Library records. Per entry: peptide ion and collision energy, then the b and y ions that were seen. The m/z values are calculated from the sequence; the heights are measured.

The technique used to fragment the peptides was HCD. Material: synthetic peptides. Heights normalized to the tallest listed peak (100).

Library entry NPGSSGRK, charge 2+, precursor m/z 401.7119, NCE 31
147.11 2 y1
212.10 10 b2
267.65 3 y5++
296.16 6 y6++
344.69 100 y7++
360.24 7 y3
447.27 15 y4
534.30 28 y5
591.32 52 y6
688.37 22 y7

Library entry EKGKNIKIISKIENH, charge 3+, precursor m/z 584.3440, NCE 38
156.08 100 y1
258.14 4 b2
270.12 39 y2
315.17 4 b3
364.19 8 y6++
399.16 26 y3
399.75 3 b7++
420.73 9 y7++
443.26 3 b4
456.29 5 b8++
477.27 4 y8++
512.25 26 y4
557.30 2 b5
640.34 16 y5
654.89 6 y11++
670.39 10 b6
727.37 45 y6
747.44 15 y13++
798.48 11 b7
840.46 26 y7
911.57 5 b8
953.54 16 y8
1081.64 5 y9

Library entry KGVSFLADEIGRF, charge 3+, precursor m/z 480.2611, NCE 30
166.09 26 y1
186.12 2 b2
246.65 6 y4++
285.19 7 b3
316.69 2 b6++
322.19 2 y2
368.68 1 y6++
372.22 6 b4
379.21 100 y3
492.29 80 y4
519.29 76 b5
621.34 40 y5
632.38 57 b6
703.41 19 b7
736.36 55 y6
807.40 29 y7
818.44 23 b8
920.48 1 y8
947.48 18 b9

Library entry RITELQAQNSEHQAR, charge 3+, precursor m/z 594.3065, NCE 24
175.12 9 y1
246.16 15 y2
256.14 42 y4++
307.19 12 b5++
364.18 39 y6++
371.22 39 b6++
374.21 16 y3
406.73 37 b7++
421.20 37 y7++
470.76 16 b8++
485.23 10 y8++
500.28 42 b4
511.27 52 y4
520.75 42 y9++
527.79 9 b9++
571.30 12 b10++
584.78 10 y10++
613.37 67 b5
640.32 49 y5
641.32 30 y11++
704.35 34 b12++
727.35 54 y6
741.43 81 b6
768.38 10 b13++
803.90 10 b14++
812.46 45 b7
841.39 100 y7
940.52 37 b8
969.45 34 y8
1040.49 36 y9
1054.56 9 b9
1270.64 10 b11

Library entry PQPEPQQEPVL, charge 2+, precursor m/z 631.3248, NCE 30
132.10 17 y1
226.12 74 b2
231.17 19 y2
323.17 2 b3
328.22 100 y3
452.21 87 b4
457.27 10 y4
549.27 4 b5
585.32 3 y5
677.33 38 b6
805.38 28 b7
810.44 11 y7
934.43 99 b8
1130.55 9 b10

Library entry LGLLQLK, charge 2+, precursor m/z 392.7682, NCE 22
147.11 3 y1
171.11 18 b2
260.20 4 y2
284.20 7 b3
307.72 10 y5++
388.26 8 y3
397.28 2 b4
501.34 27 y4
525.34 3 b5
614.42 34 y5
671.45 100 y6

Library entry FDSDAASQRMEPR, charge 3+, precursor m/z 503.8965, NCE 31
175.12 8 y1
263.10 20 b2
272.17 52 y2
350.13 2 b3
452.23 7 y7++
487.75 10 y8++
523.26 44 y9++
532.25 2 y4
580.78 18 y10++
624.29 100 y11++
681.81 67 y12++
978.43 1 b9

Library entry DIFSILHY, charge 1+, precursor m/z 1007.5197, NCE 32
229.12 20 b2
319.14 100 y2
376.19 19 b3
432.22 33 y3
463.22 35 b4
545.31 6 y4
576.30 15 b5
632.34 8 y5
689.39 9 b6
779.41 5 y6
826.45 16 b7
892.49 3 y7

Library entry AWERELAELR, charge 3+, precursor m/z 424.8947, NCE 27
175.12 4 y1
258.12 9 b2
288.20 18 y2
417.25 10 y3
443.76 10 y7++
488.28 15 y4
508.28 100 y8++
601.32 51 y9++
672.31 5 b5
730.41 2 y6
785.39 3 b6

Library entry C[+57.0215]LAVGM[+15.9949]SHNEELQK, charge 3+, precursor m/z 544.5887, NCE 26
147.11 5 y1
274.12 18 b2
275.17 2 y2
345.16 15 b3
388.26 3 y3
444.23 1 b4
492.74 1 y8++
566.26 2 y9++
594.77 34 y10++
622.76 1 b11++
644.30 31 y11++
646.34 1 y5
679.82 100 y12++
736.36 10 y13++
760.38 4 y6
897.44 2 y7
984.47 3 y8

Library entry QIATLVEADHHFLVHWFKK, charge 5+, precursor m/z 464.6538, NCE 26
147.11 21 y1
242.15 16 b2
275.21 7 y2
304.68 2 y4++
313.19 10 b3
373.21 18 y5++
414.23 44 b4
422.28 8 y3
422.75 3 y6++
460.26 28 y10+++
492.59 5 b13+++
498.60 8 y11+++
522.28 48 y12+++
527.32 36 b5
552.82 11 y8++
565.29 100 y13+++
598.31 52 y14+++
608.36 26 y4
621.35 16 y9++
626.39 3 b6
636.01 10 y15+++
689.88 15 y10++
745.41 16 y5
747.39 10 y11++
782.91 18 y12++
844.48 8 y6
847.43 20 y13++
896.97 3 y14++
957.57 3 y7
1104.64 3 y8

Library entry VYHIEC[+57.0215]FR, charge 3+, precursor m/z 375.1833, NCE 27
175.12 12 y1
257.14 1 b4++
263.14 1 b2
322.19 9 y2
400.20 12 b3
431.21 85 y6++
482.22 20 y3
512.74 56 y7++
611.26 47 y4
724.34 100 y5
861.40 4 y6

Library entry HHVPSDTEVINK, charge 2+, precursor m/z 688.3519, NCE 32
147.11 7 y1
261.16 26 y2
275.13 67 b2
374.19 33 b3
374.24 8 y3
452.20 13 b8++
473.31 5 y4
501.74 4 b9++
558.28 4 b5
619.82 9 y11++
703.40 7 y6
903.40 15 b8
905.46 3 y8
1002.51 100 y9
1101.58 33 y10
1115.55 12 b10
1229.59 2 b11
1238.64 3 y11